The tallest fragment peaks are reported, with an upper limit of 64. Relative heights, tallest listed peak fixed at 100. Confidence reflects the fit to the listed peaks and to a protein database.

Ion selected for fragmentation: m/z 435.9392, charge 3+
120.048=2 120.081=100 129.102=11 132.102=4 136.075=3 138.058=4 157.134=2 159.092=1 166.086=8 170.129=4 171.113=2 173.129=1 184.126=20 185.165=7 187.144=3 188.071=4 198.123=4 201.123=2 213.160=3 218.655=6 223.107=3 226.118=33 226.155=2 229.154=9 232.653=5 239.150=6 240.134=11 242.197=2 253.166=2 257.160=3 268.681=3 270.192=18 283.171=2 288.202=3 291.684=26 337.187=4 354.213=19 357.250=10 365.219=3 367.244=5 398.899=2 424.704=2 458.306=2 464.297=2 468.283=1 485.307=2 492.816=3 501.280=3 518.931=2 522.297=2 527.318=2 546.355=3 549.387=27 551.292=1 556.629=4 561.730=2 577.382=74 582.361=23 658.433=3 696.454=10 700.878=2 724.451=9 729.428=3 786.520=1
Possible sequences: {"RIPPLFPQKPL": "99%"}
Monoisotopic mass: 1304.7969 Da
Mass error: -0.8 ppm
Bonds covered: 9 of 10
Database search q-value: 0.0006
Species: Homo sapiens
Observed mass: 1304.796 Da
Order taken from the database: R1-I2
Peak assignments:
y1 132.102
y2 229.154
y3 357.250
y4 485.307
y5 582.361
y5^2 291.684
y6 729.428
y6^2 365.219
b2 270.192
b3 367.244
b3^2 184.126
b4 464.297
b4^2 232.653
b5 577.382
b6 724.451
y4-NH3 468.283
y5-NH3^2 283.171
b2-NH3 253.166
b6-NH3^2 354.213
a2 242.197
a5 549.387
a6 696.454
internal PQ-CO 198.123
internal PQ 226.118
internal KP 226.155
internal QK 257.160
internal FPQK 501.280
immonium F 120.081

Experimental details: Sample origin: Homo sapiens. Experimental condition: strain: HEK 293T; extract: chymotrypsin digest. Protease: chymotrypsin. The mass spectrometer used was Q Exactive, with HCD as the fragmentation method.